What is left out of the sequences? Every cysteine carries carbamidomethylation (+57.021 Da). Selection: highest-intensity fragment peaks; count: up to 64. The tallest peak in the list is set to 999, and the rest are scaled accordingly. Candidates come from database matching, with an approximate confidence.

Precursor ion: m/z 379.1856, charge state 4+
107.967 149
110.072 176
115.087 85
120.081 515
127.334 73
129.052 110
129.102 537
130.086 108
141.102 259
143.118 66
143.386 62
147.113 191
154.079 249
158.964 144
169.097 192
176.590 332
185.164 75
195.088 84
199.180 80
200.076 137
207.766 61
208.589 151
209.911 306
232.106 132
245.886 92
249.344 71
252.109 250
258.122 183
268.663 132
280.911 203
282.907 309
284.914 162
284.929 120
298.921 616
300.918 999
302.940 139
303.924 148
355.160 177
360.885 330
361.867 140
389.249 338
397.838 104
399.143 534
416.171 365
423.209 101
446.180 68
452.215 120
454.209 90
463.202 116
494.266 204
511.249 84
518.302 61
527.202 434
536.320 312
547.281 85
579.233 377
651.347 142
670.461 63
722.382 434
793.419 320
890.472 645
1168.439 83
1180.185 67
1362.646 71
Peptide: HGGM[Oxidation]QPPAADFGGKK (very high, 99%)
Modifications: oxidation on M4
Chemical formula: C65H100N20O20S
Precursor error: -0.7 ppm
Cleavages seen: 11 of 14
Protein: Uncharacterized protein (NVIE_028080, A0A060HKP0)
Protein positions: 30-44
Order not shown by the fragments: H1-G2, G12-K14
Annotated peaks:
immonium H: 110.072
immonium F: 120.081
y_1-H2O: 129.102
y_1-NH3: 130.086
y_1: 147.113
b_2: 195.088
b_4++: 200.076
b_3: 252.109
y_5++: 268.663
PAAD internal: 355.160
y_4: 389.249
b_4: 399.143
PPAAD internal: 452.215
b_5-CH4SO: 463.202
y_10++: 494.266
b_5: 527.202
y_5: 536.320
y_6: 651.347
y_7: 722.382
y_8: 793.419
y_9: 890.472

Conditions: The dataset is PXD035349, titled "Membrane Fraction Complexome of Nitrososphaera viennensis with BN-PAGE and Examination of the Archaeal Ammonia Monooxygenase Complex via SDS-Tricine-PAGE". This one is from Nitrososphaera viennensis EN76. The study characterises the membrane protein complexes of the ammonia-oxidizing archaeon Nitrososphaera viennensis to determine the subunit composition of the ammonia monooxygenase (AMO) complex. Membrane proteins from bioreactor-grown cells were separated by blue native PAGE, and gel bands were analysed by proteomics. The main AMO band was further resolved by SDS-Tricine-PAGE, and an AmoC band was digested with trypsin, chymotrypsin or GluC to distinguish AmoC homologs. Digested with trypsin. The experiment used Q Exactive HF as its mass spectrometer. The software merged each recognised isotope cluster into one peak at charge 1.